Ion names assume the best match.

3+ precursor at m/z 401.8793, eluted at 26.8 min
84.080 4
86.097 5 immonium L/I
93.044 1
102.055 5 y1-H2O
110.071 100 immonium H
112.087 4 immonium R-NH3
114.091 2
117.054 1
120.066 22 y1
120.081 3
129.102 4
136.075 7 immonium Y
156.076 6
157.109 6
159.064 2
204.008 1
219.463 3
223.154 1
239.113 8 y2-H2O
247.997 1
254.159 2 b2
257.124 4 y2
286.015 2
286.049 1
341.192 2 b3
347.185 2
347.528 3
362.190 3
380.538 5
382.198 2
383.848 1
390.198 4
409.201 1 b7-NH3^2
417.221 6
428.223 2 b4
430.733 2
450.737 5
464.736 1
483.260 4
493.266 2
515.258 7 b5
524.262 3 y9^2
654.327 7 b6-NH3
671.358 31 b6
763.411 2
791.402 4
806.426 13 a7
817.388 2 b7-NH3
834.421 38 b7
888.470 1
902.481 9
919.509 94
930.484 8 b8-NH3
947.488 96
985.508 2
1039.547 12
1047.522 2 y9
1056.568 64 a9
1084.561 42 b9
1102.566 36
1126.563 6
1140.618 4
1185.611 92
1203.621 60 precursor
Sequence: RPSSSRYLHT [very high]
Mods: none; Calculated monoisotopic mass: 1202.6156 Da; Mass error: +0.4 ppm; Bond coverage: 9 of 9; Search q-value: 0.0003; Residues the ladder does not order: none

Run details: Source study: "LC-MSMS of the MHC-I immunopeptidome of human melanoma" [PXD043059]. The sample was taken from Homo sapiens. Recorded for this sample: extract: MHC class I immunoprecipitated peptides. The peptides were not produced by a protease digestion step. Instrument for these spectra: orbitrap.